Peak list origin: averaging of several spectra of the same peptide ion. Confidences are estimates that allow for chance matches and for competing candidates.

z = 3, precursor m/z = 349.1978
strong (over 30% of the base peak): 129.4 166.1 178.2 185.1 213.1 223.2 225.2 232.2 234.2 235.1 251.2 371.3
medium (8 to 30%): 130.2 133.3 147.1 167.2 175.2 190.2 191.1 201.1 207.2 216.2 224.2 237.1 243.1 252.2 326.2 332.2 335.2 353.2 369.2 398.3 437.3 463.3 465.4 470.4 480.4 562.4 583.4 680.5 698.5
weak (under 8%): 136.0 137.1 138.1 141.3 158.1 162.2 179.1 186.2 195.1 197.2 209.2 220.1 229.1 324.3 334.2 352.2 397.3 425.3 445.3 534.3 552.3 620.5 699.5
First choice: LHPDLVHSK (99%)
Modified residues: none
Chemical formula: C47H76N14O13
Calculated mass: 1044.5716 Da
Share of listed intensity explained: 37%
Cleavages seen: 7 of 8
Stretches of unproven order: L1-H2
Labelled peaks:
- y1, 147.1
- y2-H2O, 216.2
- a2, 223.2
- b4^2, 232.2
- y2, 234.2
- b2, 251.2
- y3-H2O, 353.2
- y3, 371.3
- b4-H2O, 445.3
- b4, 463.3
- y4, 470.4
- y5, 583.4
- y6, 698.5
- y6 13C, 699.5

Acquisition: Species sampled: Zea mays. MS2 fragmentation method: HCD. Fragment m/z values are accurate only to about 0.5.